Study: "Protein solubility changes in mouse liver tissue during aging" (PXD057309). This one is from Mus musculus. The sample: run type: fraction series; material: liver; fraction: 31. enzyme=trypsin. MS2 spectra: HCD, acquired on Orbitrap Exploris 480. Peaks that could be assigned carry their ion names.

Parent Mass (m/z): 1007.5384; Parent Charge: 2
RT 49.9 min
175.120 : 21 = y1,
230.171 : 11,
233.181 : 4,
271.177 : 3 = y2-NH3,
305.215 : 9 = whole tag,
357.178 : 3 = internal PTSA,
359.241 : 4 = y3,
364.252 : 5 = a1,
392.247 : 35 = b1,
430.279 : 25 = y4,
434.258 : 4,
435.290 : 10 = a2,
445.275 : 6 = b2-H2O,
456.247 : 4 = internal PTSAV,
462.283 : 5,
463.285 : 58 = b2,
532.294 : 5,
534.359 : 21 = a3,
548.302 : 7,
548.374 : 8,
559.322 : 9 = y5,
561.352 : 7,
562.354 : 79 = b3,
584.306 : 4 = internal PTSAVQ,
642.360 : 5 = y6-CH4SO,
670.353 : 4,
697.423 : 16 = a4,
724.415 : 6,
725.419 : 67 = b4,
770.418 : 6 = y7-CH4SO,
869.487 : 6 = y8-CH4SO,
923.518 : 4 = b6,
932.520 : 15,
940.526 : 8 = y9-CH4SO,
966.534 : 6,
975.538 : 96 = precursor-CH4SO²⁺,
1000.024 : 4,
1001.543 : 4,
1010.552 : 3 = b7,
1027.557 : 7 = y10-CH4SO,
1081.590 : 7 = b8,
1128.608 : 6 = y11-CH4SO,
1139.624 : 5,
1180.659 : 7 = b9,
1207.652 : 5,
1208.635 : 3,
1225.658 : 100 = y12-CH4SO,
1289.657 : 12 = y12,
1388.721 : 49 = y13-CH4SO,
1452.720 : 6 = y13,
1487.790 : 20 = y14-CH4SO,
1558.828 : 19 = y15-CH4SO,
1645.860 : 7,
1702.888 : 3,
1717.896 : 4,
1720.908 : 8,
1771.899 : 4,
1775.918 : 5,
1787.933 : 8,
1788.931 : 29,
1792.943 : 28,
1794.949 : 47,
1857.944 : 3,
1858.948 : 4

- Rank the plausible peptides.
  (+304.21)-SAVYPTSAVQM(+15.99)EAALR [0.99]

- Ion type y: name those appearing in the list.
  y1, y3, y4, y5, y12 and y13.

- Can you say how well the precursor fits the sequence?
  From the calculated m/z, 1007.5336, an error of +4.8 ppm follows.